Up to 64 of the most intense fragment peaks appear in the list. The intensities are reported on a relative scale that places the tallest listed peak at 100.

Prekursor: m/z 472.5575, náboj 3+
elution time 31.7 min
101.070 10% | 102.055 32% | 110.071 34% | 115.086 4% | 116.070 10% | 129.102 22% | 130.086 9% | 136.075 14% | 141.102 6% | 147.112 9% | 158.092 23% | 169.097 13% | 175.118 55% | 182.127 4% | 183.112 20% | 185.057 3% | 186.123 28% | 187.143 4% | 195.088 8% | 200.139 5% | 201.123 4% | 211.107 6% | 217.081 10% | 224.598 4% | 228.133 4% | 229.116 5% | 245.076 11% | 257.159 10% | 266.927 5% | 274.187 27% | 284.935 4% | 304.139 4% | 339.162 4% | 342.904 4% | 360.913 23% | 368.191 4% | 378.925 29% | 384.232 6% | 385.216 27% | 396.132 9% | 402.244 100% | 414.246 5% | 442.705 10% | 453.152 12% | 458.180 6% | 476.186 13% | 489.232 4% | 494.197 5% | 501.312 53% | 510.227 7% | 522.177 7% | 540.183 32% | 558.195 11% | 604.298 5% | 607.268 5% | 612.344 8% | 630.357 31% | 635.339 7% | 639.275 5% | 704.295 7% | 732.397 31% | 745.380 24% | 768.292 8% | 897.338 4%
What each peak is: 101.07 [imm Q], 102.06 [a1], 110.07 [imm H], 158.09 [y1-NH3], 175.12 [y1], 183.11 [int(SL-H2O)], 195.09 [int(HG)], 200.14 [int(VQ-CO)], 201.12 [int(SL)], 217.08 [int(DE-CO)], 228.13 [int(VQ)], 229.12 [int(LD)], 245.08 [int(DE)], 257.16 [y2-NH3], 274.19 [y2], 384.23 [y3-H2O], 385.22 [y3-NH3], 396.13 [b3-H2O], 402.24 [y3], 453.15 [b4-H2O], 458.18 [b8^2+], 494.20 [b5-CH4SO], 501.31 [y4], 540.18 [b5-H2O], 558.20 [b5], 612.34 [y5-H2O], 630.36 [y5], 745.38 [y6], 768.29 [b7-H2O], 897.34 [b8-H2O]
Possible identities:
1. EM(+15.99)HGSLDEVQVR - 99%
Theoretical neutral mass: 1414.6511 Da
Share of listed intensity explained: 65%
Source protein: Competence protein ComEA helix-hairpin-helix repeat region (HMPREF9195_00859, A0AA87NN62)
Protein positions: 55-66
Observed mass: 1414.651 Da

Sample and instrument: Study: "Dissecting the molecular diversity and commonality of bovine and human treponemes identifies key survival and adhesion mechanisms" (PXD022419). The sample: material: cell pellet. The proteins underwent trypsin digestion. Mass spectrometer used: Q Exactive.